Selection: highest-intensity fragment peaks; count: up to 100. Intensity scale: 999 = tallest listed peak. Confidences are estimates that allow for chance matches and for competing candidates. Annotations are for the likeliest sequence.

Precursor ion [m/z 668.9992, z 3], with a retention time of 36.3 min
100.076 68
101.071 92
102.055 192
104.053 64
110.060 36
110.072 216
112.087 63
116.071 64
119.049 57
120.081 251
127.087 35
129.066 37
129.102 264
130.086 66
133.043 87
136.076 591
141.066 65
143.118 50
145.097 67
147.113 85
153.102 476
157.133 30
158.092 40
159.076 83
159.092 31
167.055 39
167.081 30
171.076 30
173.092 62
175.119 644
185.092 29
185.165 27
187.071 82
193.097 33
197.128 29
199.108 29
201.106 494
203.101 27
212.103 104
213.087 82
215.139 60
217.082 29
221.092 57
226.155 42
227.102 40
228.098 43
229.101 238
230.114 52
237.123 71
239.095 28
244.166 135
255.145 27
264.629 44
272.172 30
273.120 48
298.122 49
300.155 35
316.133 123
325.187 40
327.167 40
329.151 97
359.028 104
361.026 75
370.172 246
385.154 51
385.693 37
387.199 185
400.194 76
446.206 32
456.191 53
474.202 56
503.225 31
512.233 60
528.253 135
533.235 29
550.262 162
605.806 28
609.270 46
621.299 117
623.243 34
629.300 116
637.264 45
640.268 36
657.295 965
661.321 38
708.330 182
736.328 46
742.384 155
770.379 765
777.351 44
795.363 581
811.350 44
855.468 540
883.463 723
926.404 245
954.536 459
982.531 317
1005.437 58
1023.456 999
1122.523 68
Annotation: 101.071: imm Q, 102.055: imm E, 104.053: imm M, 112.087: imm R-NH3, 136.076: imm Y, 141.066: internal-SA-H2O, 158.092: y1-NH3, 159.076: internal-SA, 175.119: y1, 185.092: internal-PD-CO, 187.071: internal-GE, 197.128: internal-VP, 201.106: internal-PM-CO, 213.087: internal-PD, 229.101: internal-PM, 264.629: b4^2, 273.120: y2-NH3, 298.122: internal-PMS-H2O, 316.133: internal-PMS, 329.151: b5^2, 370.172: y3-NH3, 385.693: b6^2, 387.199: y3, 400.194: b3, 474.202: internal-PMSSA, 503.225: y9-H2O^2, 512.233: y9^2, 528.253: b4, 533.235: y4-NH3, 550.262: y4, 621.299: y5, 629.300: a5, 637.264: internal-PMSSAY, 640.268: b5-NH3, 657.295: b5, 708.330: y6, 742.384: a6, 770.379: b6, 777.351: y7-H2O, 795.363: y7, 855.468: a7, 883.463: b7, 926.404: y8, 954.536: a8, 982.531: b8, 1005.437: y9-H2O, 1023.456: y9, 1122.523: y10
Ranked matches:
#1 [+57.0215]-RGEQELLVPMSSAYPDR (confidence 65%)
#2 RGE[+57.0215]QELLVPMSSAYPDR (confidence 5%)
#3 something unlisted (confidence 30%)

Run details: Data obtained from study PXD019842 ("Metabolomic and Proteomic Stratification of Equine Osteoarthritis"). Biological source: Equus caballus. Conditions of this sample: material: synovial fluid; extract: native (no depletion). The peptides result from digestion with trypsin. Run on Q Exactive.